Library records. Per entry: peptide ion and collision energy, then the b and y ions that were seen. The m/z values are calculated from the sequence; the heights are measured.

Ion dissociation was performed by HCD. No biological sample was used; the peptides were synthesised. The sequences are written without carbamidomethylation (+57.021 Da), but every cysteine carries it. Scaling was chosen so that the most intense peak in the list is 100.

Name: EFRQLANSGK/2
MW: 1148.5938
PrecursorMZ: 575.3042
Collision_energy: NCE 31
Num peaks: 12
147.113 33 y1
204.134 56 y2
291.166 56 y3
405.209 22 y4
476.246 22 y5
510.783 100 y9^2
674.362 22 b5
717.389 22 y7
745.399 56 b6
859.442 44 b7
946.474 33 b8
1003.496 56 b9

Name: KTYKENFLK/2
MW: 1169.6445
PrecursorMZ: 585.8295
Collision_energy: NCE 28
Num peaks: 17
147.113 51 y1
230.150 15 b2
260.197 16 y2
393.213 7 b3
407.265 4 y3
456.235 5 b7^2
471.258 10 y7^2
512.777 21 b8^2
521.308 23 y4
521.782 35 y8^2
650.351 22 y5
764.394 5 b6
778.446 27 y6
911.462 20 b7
941.509 77 y7
1024.546 54 b8
1042.557 100 y8

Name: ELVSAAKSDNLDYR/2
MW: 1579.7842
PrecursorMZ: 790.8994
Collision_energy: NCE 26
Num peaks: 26
175.119 5 y1
243.134 22 b2
338.182 100 y2
342.202 8 b3
429.234 3 b4
453.209 4 y3
500.271 6 b5
541.267 3 y9^2
571.309 10 b6
576.786 6 y10^2
620.302 34 y11^2
669.836 34 y12^2
680.336 13 y5
699.404 3 b7
726.378 16 y13^2
786.436 5 b8
795.363 10 y6
882.395 43 y7
901.463 9 b9
1010.490 28 y8
1081.527 28 y9
1128.589 1 b11
1152.564 12 y10
1239.596 25 y11
1243.616 49 b12
1338.665 4 y12

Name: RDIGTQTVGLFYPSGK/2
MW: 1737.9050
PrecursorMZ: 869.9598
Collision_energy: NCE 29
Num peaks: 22
147.113 5 y1
204.134 12 y2
272.135 4 b2
291.166 8 y3
388.219 100 y4
464.746 7 b9^2
521.288 4 b10^2
551.282 23 y5
594.822 3 b11^2
671.347 5 b6
698.351 8 y6
772.395 5 b7
811.435 1 y7
868.456 10 y8
871.463 12 b8
928.485 13 b9
1041.569 21 b10
1188.637 34 b11
1351.700 71 b12
1467.784 1 y14
1535.785 4 b14
1592.807 2 b15

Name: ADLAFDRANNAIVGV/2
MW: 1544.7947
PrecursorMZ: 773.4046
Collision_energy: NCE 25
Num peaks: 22
118.086 3 y1
175.108 11 y2
274.176 38 y3
300.155 6 b3
371.193 5 b4
387.260 4 y4
487.738 1 b9^2
518.261 1 b5
544.760 25 b10^2
580.278 100 b11^2
636.820 25 b12^2
686.354 5 b13^2
714.865 3 b14^2
789.389 3 b7
860.426 3 b8
974.469 3 b9
1028.548 1 y10
1088.512 4 b10
1159.549 28 b11
1175.617 2 y11
1272.633 45 b12
1371.702 3 b13

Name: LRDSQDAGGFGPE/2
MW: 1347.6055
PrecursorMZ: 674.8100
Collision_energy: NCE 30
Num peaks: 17
148.060 2 y1
245.113 100 y2
270.192 2 b2
302.135 55 y3
358.172 2 b6^2
385.219 2 b3
449.203 6 y4
450.712 2 b9^2
506.225 3 y5
563.246 3 y6
600.310 4 b5
715.337 14 b6
786.374 12 b7
843.396 9 b8
900.417 20 b9
1047.485 36 b10
1104.507 46 b11

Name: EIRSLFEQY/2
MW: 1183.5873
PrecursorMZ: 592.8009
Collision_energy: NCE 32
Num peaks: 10
182.081 57 y1
310.140 11 y2
399.235 10 b3
438.235 2 b7^2
486.267 5 b4
599.351 38 b5
746.420 89 b6
875.462 100 b7
942.468 6 y7
1003.521 40 b8

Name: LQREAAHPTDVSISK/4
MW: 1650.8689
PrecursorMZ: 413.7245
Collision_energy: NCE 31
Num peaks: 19
147.113 27 y1
234.145 71 y2
347.229 20 y3
373.856 10 b10^3
403.717 16 b7^2
423.732 27 y8^2
434.261 32 y4
502.767 6 b9^2
513.602 18 y14^3
533.329 3 y5
560.281 100 b10^2
598.331 3 b5
609.815 13 b11^2
648.356 12 y6
653.331 9 b12^2
669.368 25 b6
749.404 12 y7
806.427 46 b7
846.457 13 y8

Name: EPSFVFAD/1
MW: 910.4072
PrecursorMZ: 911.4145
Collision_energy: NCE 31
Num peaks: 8
205.082 15 y2
227.103 13 b2
352.150 26 y3
451.219 8 y4
461.203 77 b4
560.271 100 b5
707.340 21 b6
778.377 13 b7

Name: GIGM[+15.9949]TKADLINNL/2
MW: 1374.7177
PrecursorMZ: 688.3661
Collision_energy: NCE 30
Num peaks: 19
132.102 36 y1
171.113 31 b2
228.134 68 b3
246.145 59 y2
360.188 42 y3
375.170 18 b4
395.692 6 b8^2
452.234 18 b9^2
473.272 8 y4
476.217 10 b5
565.797 14 b11^2
604.312 8 b6
622.819 21 b12^2
675.349 11 b7
790.376 37 b8
903.460 100 b9
1016.544 65 b10
1130.587 32 b11
1148.598 13 y10